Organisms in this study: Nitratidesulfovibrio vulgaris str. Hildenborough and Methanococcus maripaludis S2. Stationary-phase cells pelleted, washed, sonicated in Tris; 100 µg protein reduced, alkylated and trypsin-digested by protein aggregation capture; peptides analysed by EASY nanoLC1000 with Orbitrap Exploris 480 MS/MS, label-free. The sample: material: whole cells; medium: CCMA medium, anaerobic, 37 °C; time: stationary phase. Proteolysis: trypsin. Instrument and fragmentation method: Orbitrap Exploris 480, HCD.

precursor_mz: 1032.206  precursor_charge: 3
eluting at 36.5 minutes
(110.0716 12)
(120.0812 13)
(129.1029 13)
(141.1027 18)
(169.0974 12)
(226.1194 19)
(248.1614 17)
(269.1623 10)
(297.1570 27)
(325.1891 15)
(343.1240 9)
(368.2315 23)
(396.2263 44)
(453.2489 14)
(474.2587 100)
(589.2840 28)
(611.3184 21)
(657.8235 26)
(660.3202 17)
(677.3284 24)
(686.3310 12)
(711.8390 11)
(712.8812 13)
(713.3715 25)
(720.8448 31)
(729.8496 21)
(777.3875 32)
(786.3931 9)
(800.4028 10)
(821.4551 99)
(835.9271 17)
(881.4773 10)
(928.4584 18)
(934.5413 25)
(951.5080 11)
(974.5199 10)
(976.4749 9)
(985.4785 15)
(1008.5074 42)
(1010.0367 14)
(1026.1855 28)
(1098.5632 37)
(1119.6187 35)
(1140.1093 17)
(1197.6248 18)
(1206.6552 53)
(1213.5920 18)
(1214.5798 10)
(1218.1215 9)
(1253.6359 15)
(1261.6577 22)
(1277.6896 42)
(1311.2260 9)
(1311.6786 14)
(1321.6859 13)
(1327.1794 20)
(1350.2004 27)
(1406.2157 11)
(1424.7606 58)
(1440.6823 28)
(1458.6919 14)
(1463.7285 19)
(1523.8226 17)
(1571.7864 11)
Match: PAGAVGPYSQGIDTGSLVFASGQLPLHPETK
Estimated probability: 70%
Next best: APGAVGPYSQGIDTGSLVFASGQLPLHPETK 5%
Two adjacent residues could be the other way round.
Neutral mass: 3093.596 Da
Assigned peaks, assuming the first:
m/z 110.0716: imm H
m/z 120.0812: imm F
m/z 129.1029: y1-H2O
m/z 141.1027: a2
m/z 169.0974: b2
m/z 226.1194: b3
m/z 248.1614: y2
m/z 269.1623: a4
m/z 297.1570: b4
m/z 325.1891: internal AVGP
m/z 368.2315: a5
m/z 396.2263: b5
m/z 453.2489: b6
m/z 474.2587: y4
m/z 611.3184: y5
m/z 712.8812: y13++
m/z 713.3715: b8
m/z 800.4028: b9
m/z 821.4551: y7
m/z 928.4584: b10
m/z 934.5413: y8
m/z 985.4785: b11
m/z 1098.5632: b12
m/z 1119.6187: y10
m/z 1206.6552: y11
m/z 1213.5920: b13
m/z 1277.6896: y12
m/z 1321.6859: y25++
m/z 1350.2004: y26++
m/z 1424.7606: y13
m/z 1440.6823: b16-H2O
m/z 1458.6919: b16
m/z 1523.8226: y14
m/z 1571.7864: b17